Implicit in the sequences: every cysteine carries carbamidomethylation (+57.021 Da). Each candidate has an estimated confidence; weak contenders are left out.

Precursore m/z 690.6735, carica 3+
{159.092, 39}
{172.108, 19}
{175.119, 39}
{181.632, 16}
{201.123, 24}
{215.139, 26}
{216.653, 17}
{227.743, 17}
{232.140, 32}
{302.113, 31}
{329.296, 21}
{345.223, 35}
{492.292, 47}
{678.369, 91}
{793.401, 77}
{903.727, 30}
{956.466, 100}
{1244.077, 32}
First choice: ELAAGGVTGNMLYDWFIGR
Estimated confidence: probable
Molecular formula: C94H140N24O27S
Calculated monoisotopic mass: 2069.0040 Da
Error: -2.6 ppm
Matched intensity: 78%
Bonds covered: 7 of 18
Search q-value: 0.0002
Source protein: Delta(14)-sterol reductase (MMYC01_203187, A0A175WC05)
Protein's organism: Madurella mycetomatis
Precursor neutral mass: 2068.999 Da
Interpreted peaks:
ion	m/z
y1	175.119
y2	232.140
y3	345.223
y4	492.292
y5	678.369
y6	793.401
y7	956.466
a2	215.139
int(VT)	201.123
int(DW)	302.113
immonium W	159.092

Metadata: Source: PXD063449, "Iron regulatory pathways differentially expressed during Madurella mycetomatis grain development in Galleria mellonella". Derived from Madurella mycetomatis. Conditions of this sample: strain: MM55; material: mycelia; treatment: iron limitation; time: 7 days; medium: iron-deplete yeast nitrogen base with glucose and glutamine, pH 6.5; extract: SDS lysate, FASP tryptic digest. Proteins were cut into peptides with trypsin. Measured on Q Exactive (HCD).